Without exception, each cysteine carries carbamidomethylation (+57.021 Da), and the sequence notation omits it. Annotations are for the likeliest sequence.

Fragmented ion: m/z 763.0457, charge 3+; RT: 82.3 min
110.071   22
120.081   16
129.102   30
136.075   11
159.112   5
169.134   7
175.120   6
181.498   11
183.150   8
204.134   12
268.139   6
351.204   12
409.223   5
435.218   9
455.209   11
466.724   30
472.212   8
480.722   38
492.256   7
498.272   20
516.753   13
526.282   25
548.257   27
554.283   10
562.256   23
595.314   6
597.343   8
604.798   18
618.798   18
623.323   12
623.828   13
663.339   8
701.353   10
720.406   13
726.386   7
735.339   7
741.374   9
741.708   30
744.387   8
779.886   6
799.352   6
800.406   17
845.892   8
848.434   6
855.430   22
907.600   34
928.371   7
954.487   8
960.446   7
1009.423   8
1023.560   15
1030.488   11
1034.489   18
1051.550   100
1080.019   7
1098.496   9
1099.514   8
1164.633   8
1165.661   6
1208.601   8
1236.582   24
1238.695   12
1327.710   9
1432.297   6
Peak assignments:
y2+ +GK	204.134
y3+ +F	351.204
y4+ +F	498.272
y5+ +V	597.343
y6+ +E	726.386
y7+ +E	855.430
y8+ +V	954.487
y9+ +P	1051.550
y9++	526.282
y10+ +L	1164.633
y11+ +Y	1327.710
y17++	1030.488
y18++ +V	1080.019
b6+	663.339
b7+ +H	800.406
b8+ +C	960.446
b8++	480.722
b9++ +Y	562.256
b10+ +L	1236.582
b10++	618.798
b14++	845.892
y1-H2O+	129.102
b8-NH3++	472.212
internal-PVEEV	554.283
internal-PVEEVF	701.353
imm. H	110.071
imm. F	120.081
imm. Y	136.075
Ranked matches:
1. KVSNAYHCYLPVEEVFFGK	0.99
Calculated monoisotopic mass: 2286.1143 Da
Error: +0.4 ppm
Matched intensity: 55%
Cleavages seen: 14 of 18
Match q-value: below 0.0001
Protein's organism: Toxoplasma gondii
Precursor neutral mass: 2286.115 Da

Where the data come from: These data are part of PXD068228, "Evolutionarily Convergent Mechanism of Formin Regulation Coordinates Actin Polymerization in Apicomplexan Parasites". Species: Toxoplasma gondii ME49. Experimental condition: strain: ME49; extract: in-gel tryptic digest. Digestion enzyme: trypsin. The peptides were measured on Orbitrap Eclipse.